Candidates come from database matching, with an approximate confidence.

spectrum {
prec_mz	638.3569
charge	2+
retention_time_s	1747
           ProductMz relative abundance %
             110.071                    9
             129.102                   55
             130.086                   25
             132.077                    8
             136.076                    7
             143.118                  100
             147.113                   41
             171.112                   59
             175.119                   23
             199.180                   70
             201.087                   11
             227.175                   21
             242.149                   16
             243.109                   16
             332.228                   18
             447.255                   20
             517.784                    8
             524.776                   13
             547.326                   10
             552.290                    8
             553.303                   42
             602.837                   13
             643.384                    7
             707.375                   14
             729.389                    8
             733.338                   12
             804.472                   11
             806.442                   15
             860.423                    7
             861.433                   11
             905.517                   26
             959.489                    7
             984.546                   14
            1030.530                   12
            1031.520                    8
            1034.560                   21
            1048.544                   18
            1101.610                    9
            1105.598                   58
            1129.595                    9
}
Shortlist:
* AVAETTRPFGVK (prob. 99%)
Monoisotopic mass: 1274.6983 Da
Mass error: +0.8 ppm
Bond coverage: 8 of 11
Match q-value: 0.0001
Peak annotations: {"129.102": "y1-H2O", "130.086": "y1-NH3", "143.118": "a2", "147.113": "y1", "171.112": "b2", "201.087": "internal AE", "242.149": "b3", "517.784": "y9++", "547.326": "y5", "553.303": "y10++", "602.837": "y11++", "729.389": "b7", "804.472": "y7", "905.517": "y8", "1030.530": "b10", "1034.560": "y9", "1101.610": "a11", "1105.598": "y10", "1129.595": "b11"}

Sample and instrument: This sample is of Moorella thermoacetica ATCC 39073 origin. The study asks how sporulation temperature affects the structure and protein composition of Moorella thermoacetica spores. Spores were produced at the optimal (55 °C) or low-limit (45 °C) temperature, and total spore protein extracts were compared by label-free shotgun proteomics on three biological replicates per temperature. Sample conditions: strain: ATCC 39073; material: spores; treatment: sporulation at 55 °C; medium: meat liver agar; extract: total spore protein extract. Protease for the digest: trypsin. Instrument = Exactive Plus; fragmentation = HCD.